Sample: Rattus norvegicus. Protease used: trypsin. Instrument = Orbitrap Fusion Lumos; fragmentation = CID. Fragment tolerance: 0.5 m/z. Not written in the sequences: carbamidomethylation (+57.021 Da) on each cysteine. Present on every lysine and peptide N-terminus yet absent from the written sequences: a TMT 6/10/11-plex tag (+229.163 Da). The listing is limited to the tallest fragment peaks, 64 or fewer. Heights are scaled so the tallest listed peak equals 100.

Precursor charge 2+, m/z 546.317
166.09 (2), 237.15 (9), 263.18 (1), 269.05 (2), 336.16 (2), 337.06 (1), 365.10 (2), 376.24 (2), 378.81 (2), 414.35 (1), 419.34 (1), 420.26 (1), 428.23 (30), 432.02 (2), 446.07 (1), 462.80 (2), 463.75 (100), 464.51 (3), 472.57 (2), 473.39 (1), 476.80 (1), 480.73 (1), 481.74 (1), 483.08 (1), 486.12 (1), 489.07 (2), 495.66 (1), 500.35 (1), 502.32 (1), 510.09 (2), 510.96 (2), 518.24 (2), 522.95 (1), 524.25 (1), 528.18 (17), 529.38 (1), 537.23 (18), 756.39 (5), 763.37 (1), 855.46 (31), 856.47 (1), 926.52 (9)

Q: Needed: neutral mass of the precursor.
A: First m/z − 1.00728, then × 2: 1090.619 Da.

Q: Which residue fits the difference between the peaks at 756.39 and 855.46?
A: It works out to 99.07, which fits valine (V) (residue mass 99.07).

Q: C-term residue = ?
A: Residue: phenylalanine (F).

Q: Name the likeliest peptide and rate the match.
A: LQGEVVAF
How sure: very high
Other candidates: none found

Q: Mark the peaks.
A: 166.09 is y1 | 237.15 is y2 | 528.18 is b3 | 529.38 is b3 13C | 537.23 is parent-H2O^2 | 756.39 is b5 | 855.46 is b6 | 856.47 is b6 13C | 926.52 is b7

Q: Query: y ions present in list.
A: y1 and y2.